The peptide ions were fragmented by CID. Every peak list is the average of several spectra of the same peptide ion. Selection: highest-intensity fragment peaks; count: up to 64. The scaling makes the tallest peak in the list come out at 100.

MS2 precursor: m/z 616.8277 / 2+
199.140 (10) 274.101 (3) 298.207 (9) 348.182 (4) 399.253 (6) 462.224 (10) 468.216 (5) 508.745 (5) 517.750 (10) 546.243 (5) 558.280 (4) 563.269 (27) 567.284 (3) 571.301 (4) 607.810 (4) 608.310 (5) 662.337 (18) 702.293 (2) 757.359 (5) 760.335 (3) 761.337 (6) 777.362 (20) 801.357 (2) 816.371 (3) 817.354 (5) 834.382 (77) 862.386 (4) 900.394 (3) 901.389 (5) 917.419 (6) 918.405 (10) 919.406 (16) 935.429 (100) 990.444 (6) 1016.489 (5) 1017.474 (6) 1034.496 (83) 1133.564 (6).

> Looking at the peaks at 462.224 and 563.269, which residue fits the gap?
The match is threonine (T): gap 101.045, residue mass 101.048.

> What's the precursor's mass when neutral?
The neutral mass is 1231.641 Da, from (m/z − 1.00728) × 2.

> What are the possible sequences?
VVVTGDVTNNSK (0.99)

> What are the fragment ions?
348.182,y3
462.224,y4
563.269,y5
662.337,y6
777.362,y7
834.382,y8
935.429,y9
468.216,y9^2
1034.496,y10
517.750,y10^2
1133.564,y11
567.284,y11^2
199.140,b2
298.207,b3
399.253,b4
571.301,b6
546.243,y5-17
760.335,y7-17
816.371,y8-18
817.354,y8-17
917.419,y9-18
918.405,y9-17
1016.489,y10-18
1017.474,y10-17
508.745,y10-18^2
558.280,y11-18^2
607.810,prec-18^2
608.310,prec-17^2
274.101,int(TGD)

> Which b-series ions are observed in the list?
b2, b3, b4 and b6.